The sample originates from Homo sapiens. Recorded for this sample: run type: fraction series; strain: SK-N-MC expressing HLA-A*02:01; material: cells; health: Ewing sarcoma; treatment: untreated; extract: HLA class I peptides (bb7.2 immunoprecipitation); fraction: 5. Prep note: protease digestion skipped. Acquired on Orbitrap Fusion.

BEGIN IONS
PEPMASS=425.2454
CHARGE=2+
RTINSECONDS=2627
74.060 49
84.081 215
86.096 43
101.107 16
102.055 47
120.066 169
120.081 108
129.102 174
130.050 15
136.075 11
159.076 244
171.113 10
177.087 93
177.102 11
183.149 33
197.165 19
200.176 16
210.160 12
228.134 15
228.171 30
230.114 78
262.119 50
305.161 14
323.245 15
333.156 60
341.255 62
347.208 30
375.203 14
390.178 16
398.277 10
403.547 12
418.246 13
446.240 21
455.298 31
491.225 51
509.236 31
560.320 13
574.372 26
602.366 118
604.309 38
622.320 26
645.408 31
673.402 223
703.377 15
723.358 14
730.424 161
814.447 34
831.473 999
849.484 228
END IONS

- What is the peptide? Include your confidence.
    KVIGGFAGT | 0.99

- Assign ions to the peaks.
  y2-H2O+ at 159.076 | precursor+ at 849.484 | b7+ at 673.402 | imm(K-NH3) at 84.081 | y1+ at 120.066 | b8+ at 730.424 | b6+ at 602.366 | imm(F) at 120.081 | y2+ at 177.087 | y3-H2O+ at 230.114 | b3+ at 341.255 | internal-GGFA at 333.156 | y6-H2O+ at 491.225 | internal-GGF at 262.119 | imm(T) at 74.060 | y1-H2O+ at 102.055 | imm(L/I) at 86.096 | y7-H2O+ at 604.309 | b5+ at 455.298 | y6+ at 509.236 | a7+ at 645.408 | b2+ at 228.171 | y7+ at 622.320 | a6+ at 574.372 | a2+ at 200.176 | a1+ at 101.107 | y8-H2O+ at 703.377 | b3-H2O+ at 323.245 | internal-IGG at 228.134 | internal-IGGF at 375.203 | b2-H2O+ at 210.160 | b4+ at 398.277 | internal-IG at 171.113